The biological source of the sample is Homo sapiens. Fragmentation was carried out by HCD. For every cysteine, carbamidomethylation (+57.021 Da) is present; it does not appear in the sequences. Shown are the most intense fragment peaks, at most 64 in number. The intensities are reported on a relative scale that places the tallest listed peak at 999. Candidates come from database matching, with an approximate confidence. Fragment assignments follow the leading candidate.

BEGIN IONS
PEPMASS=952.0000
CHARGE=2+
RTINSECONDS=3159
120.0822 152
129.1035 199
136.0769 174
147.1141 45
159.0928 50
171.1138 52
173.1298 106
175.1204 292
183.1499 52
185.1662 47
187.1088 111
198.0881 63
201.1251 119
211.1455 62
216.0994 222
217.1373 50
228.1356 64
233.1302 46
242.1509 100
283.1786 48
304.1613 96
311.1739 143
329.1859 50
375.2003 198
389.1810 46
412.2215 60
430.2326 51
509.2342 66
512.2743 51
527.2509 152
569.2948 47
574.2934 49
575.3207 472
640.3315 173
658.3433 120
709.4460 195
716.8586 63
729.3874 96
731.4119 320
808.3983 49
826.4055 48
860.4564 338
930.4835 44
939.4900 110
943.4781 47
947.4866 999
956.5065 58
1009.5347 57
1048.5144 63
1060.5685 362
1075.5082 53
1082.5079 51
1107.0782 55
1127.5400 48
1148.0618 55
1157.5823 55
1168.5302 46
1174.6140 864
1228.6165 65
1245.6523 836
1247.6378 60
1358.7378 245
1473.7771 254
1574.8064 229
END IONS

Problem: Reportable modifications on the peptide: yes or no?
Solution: No reportable modification.

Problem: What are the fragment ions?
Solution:
y9	947.4866
y11	1174.6140
y12	1245.6523
y5	575.3207
y10	1060.5685
y8	860.4564
y7	731.4119
y1	175.1204
y14	1473.7771
y13	1358.7378
y15	1574.8064
b3	216.0994
y3	375.2003
b7-H2O	640.3315
b6-H2O	527.2509
b4-H2O	311.1739
b7	658.3433
SL internal	201.1251
VS internal	187.1088
b10-NH3	939.4900
SL-CO internal	173.1298
y2	304.1613
b8	729.3874
y12-NH3	1228.6165
NL internal	228.1356
b3-H2O	198.0881
b5-H2O	412.2215
b10	956.5065
y11-NH3	1157.5823
b5	430.2326
b4	329.1859
b9-NH3	826.4055
precursor-NH3 2+	943.4781

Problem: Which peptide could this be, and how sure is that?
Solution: GASLTDLANLSEGVSLAER
Confidence in the match: 90%

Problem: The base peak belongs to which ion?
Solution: It is y9 at m/z 947.4866: the last 9 residues (SEGVSLAER), charge 1+.